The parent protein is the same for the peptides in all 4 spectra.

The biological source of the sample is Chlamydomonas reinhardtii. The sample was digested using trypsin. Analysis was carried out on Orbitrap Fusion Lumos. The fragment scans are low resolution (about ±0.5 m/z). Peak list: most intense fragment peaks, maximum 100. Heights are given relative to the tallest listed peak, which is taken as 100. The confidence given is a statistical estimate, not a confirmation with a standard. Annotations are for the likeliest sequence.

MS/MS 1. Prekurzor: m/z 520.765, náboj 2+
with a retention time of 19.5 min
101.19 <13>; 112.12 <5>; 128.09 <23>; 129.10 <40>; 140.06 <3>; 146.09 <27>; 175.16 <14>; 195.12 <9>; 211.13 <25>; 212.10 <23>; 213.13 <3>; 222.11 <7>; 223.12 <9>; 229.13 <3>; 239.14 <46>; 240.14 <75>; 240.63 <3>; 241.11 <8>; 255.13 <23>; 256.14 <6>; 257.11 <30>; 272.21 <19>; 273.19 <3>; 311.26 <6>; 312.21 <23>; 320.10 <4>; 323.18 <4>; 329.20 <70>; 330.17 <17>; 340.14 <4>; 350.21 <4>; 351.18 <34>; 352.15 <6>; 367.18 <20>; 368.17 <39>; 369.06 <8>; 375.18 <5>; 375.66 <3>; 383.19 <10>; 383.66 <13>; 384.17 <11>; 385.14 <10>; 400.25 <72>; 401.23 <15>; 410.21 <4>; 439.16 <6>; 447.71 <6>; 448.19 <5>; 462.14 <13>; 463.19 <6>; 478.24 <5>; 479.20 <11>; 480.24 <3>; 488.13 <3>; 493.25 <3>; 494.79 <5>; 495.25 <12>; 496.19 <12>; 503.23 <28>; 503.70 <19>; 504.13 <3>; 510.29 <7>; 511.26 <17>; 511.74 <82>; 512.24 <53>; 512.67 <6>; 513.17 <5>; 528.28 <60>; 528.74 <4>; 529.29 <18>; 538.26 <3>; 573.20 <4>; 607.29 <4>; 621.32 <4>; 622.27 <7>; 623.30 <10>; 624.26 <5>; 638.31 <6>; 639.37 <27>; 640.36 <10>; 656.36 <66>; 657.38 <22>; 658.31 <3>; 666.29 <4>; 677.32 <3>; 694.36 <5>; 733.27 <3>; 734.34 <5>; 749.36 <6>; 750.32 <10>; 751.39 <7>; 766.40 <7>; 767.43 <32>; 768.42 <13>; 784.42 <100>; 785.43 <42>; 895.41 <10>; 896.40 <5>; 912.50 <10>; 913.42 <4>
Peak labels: 175.16 is y1, 272.21 is y2, 329.20 is y3, 400.25 is y4, 528.28 is y5, 656.36 is y6, 784.42 is y7, 912.50 is y8, 257.11 is b2, 255.13 is y2-NH3, 311.26 is y3-H2O, 312.21 is y3-NH3, 383.19 is y4-NH3, 510.29 is y5-H2O, 511.26 is y5-NH3, 638.31 is y6-H2O, 639.37 is y6-NH3, 766.40 is y7-H2O, 767.43 is y7-NH3, 895.41 is y8-NH3, 239.14 is b2-H2O, 240.14 is b2-NH3, 367.18 is b3-H2O, 368.17 is b3-NH3, 495.25 is b4-H2O, 496.19 is b4-NH3, 623.30 is b5-H2O, 694.36 is b6-H2O, 101.19 is a1, 229.13 is a2, 511.74 is precursor-H2O++, 369.06 is b3-NH3 iso1, 401.23 is y4 iso1, 640.36 is y6-NH3 iso1, 657.38 is y6 iso1, 768.42 is y7-NH3 iso1, 785.43 is y7 iso1, 896.40 is y8-NH3 iso1, 913.42 is y8 iso1
Proposed sequence: QQQQQAGPR
Estimated probability: 99%
Not ruled out: none close

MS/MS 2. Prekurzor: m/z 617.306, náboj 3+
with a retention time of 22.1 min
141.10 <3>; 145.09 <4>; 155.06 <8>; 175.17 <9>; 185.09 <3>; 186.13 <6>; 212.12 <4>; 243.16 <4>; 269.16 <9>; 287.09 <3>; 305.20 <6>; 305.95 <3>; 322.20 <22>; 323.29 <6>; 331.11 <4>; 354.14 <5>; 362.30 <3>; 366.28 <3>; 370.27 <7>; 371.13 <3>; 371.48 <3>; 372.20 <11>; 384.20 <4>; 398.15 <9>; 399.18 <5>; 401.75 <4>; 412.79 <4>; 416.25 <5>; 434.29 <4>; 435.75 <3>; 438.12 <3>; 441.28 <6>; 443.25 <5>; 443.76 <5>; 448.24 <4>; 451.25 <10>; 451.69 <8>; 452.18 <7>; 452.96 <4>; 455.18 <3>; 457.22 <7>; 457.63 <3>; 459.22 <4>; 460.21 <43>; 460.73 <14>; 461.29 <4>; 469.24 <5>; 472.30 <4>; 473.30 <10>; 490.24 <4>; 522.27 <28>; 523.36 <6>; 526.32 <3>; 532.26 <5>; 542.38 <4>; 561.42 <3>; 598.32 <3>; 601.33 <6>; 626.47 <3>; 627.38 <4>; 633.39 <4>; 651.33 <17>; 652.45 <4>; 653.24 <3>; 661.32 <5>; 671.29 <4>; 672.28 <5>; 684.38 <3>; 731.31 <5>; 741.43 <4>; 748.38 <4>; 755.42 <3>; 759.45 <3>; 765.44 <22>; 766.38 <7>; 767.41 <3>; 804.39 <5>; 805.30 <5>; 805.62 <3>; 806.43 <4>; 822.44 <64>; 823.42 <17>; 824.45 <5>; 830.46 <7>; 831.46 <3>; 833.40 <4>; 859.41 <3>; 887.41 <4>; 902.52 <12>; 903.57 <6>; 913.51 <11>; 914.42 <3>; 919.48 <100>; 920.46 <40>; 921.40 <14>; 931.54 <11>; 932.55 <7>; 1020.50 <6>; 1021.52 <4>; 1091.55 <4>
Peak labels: 175.17 is y1, 322.20 is y2, 451.25 is y3, 522.27 is y4, 651.33 is y5, 765.44 is y6, 822.44 is y7, 919.48 is y8, 1020.50 is y9, 1091.55 is y10, 243.16 is b3, 372.20 is b4, 473.30 is b5, 601.33 is b6, 759.45 is b8, 830.46 is b9, 931.54 is b10, 434.29 is y3-NH3, 633.39 is y5-H2O, 748.38 is y6-NH3, 902.52 is y8-NH3, 741.43 is b8-H2O, 913.51 is b10-H2O, 460.21 is y13+++ or y8++, 523.36 is y4 iso1, 652.45 is y5 iso1, 766.38 is y6 iso1, 823.42 is y7 iso1, 831.46 is b9 iso1, 903.57 is y8-NH3 iso1, 914.42 is b10-H2O iso1, 920.46 is y8 iso1, 932.55 is b10 iso1, 1021.52 is y9 iso1
Proposed sequence: GGKETKGTATPGNEAEFR
Estimated probability: 99%
Not ruled out: none close

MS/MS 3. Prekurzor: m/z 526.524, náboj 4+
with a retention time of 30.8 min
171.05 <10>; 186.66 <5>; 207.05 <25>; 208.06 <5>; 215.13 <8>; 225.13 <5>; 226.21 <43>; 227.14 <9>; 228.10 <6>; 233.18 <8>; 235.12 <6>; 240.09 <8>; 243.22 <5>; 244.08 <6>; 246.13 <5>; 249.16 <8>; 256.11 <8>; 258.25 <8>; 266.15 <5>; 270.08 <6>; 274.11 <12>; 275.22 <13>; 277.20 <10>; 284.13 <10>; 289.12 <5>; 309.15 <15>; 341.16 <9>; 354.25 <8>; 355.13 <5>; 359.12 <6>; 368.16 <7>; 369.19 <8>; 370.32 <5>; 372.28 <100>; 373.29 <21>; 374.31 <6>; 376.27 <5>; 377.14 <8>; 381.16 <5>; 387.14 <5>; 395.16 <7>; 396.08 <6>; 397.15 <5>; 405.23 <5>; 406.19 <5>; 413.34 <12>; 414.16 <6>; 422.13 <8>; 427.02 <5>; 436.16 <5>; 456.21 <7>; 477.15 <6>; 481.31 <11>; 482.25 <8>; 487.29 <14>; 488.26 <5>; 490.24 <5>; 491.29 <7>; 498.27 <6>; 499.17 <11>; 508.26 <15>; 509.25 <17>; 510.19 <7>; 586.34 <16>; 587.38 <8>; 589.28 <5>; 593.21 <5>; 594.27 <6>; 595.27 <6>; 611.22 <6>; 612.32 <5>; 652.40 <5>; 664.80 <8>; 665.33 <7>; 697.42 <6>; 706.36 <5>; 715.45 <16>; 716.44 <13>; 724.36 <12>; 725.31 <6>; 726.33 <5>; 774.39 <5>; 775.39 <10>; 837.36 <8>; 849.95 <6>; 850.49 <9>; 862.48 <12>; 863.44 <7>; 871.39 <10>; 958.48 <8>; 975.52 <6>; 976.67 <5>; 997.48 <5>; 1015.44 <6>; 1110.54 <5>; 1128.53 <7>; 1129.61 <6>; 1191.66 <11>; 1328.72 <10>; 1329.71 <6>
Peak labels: 275.22 is y2, 372.28 is y3, 487.29 is y4, 586.34 is y5, 715.45 is y6, 862.48 is y7, 975.52 is y8, 1191.66 is y10, 1328.72 is y11, 849.95 is y14++, 171.05 is b2, 405.23 is b4, 775.39 is b7, 1128.53 is b10, 354.25 is y3-H2O, 697.42 is y6-H2O, 1110.54 is b10-H2O, 373.29 is y3 iso1, 587.38 is y5 iso1, 863.44 is y7 iso1, 976.67 is y8 iso1, 1129.61 is b10 iso1, 1329.71 is y11 iso1
Proposed sequence: LGSFLEQHSELFEVDPKK
Estimated probability: 99%
Not ruled out: none close

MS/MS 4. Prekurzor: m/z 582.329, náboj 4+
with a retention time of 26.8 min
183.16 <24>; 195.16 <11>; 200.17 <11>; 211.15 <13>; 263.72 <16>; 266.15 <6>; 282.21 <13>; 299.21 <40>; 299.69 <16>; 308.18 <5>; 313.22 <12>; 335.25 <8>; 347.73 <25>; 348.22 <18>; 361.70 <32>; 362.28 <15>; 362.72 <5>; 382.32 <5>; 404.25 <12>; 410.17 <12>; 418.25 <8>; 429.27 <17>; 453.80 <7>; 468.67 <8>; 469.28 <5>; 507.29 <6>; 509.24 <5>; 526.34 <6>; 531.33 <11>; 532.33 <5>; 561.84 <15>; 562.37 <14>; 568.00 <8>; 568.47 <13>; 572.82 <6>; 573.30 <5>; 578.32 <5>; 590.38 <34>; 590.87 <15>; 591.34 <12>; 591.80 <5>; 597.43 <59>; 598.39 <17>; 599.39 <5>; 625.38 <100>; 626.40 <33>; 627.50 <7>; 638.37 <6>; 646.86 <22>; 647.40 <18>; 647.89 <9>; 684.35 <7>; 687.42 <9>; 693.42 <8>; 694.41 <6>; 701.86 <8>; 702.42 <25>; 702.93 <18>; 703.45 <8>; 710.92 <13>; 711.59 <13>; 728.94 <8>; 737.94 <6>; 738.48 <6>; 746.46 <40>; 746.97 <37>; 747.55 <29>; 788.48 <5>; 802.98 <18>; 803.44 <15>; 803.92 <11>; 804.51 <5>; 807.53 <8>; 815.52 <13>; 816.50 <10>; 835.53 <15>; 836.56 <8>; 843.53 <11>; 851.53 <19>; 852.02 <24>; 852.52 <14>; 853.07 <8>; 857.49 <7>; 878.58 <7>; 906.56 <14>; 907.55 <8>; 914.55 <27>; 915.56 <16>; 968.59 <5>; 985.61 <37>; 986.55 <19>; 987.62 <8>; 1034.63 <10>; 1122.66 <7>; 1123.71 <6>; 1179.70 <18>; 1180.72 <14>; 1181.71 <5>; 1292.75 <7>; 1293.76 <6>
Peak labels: 335.25 is y3, 531.33 is y5, 266.15 is y5++, 687.42 is y6, 815.52 is y7, 914.55 is y8, 985.61 is y9, 1122.66 is y10, 561.84 is y10++, 1179.70 is y11, 590.38 is y11++, 1292.75 is y12, 646.86 is y12++, 710.92 is y13++, 746.46 is y14++, 802.98 is y15++, 851.53 is y16++, 429.27 is b4, 526.34 is b5, 263.72 is b5++, 625.38 is b6, 313.22 is b6++, 361.70 is b7++, 835.53 is b8, 418.25 is b8++, 906.56 is b9, 453.80 is b9++, 1034.63 is b10, 968.59 is y9-NH3, 509.24 is b5-NH3, 597.43 is a6, 807.53 is a8, 878.58 is a9, 532.33 is y5 iso1, 626.40 is b6 iso1, 836.56 is b8 iso1, 907.55 is b9 iso1, 915.56 is y8 iso1, 986.55 is y9 iso1, 1180.72 is y11 iso1, 1293.76 is y12 iso1
Proposed sequence: SQRGPVPLAQLGHAVQRPVGMK
Estimated probability: 99%
Not ruled out: none close

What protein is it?
Nucleoplasmin-like domain-containing protein (CHLRE_12g551050v5, A0A2K3D658).

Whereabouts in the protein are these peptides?
QQQQQAGPR (279-287), GGKETKGTATPGNEAEFR (300-317), SQRGPVPLAQLGHAVQRPVGMK (326-347), LGSFLEQHSELFEVDPKK (353-370).

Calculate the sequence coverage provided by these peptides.
18% of the protein: 67 of 382 residues.